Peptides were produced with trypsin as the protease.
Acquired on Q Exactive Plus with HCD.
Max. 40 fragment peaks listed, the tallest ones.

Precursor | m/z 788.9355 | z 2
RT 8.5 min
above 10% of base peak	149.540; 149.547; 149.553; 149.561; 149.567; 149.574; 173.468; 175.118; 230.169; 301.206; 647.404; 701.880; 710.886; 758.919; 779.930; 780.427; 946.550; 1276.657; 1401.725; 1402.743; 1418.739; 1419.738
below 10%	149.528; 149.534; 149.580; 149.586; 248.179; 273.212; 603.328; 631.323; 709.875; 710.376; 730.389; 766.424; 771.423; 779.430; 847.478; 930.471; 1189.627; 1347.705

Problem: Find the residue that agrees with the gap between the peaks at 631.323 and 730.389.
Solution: Gap of 99.066 observed, consistent with residue mass 99.068 for valine (V).

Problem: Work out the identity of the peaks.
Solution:
mz,ion
175.118,y1 +R
647.404,y3 +K[TMT6plex]D
847.478,y5 +AE
946.550,y6 +V
1189.627,y8 +NE
1276.657,y9 +S
301.206,b1 +[TMT6plex]-A
631.323,b4 +SNE
730.389,b5 +V
930.471,b7 +AE
1402.743,b9 +K[TMT6plex]D
701.880,b9^2
273.212,a1
603.328,a4
779.930,precursor-18^2
780.427,precursor-17^2
230.169,cleaved tag

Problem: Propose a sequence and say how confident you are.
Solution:
- [TMT6plex]-ASNEVAEK[TMT6plex]DR | almost certain, 99%

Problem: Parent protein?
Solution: Glutathione S-transferase-like protein (CTHT_0066360, G0SGH6, Chaetomium thermophilum), residues 48 to 57.

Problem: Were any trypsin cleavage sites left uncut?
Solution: 1 left uncut: after K8.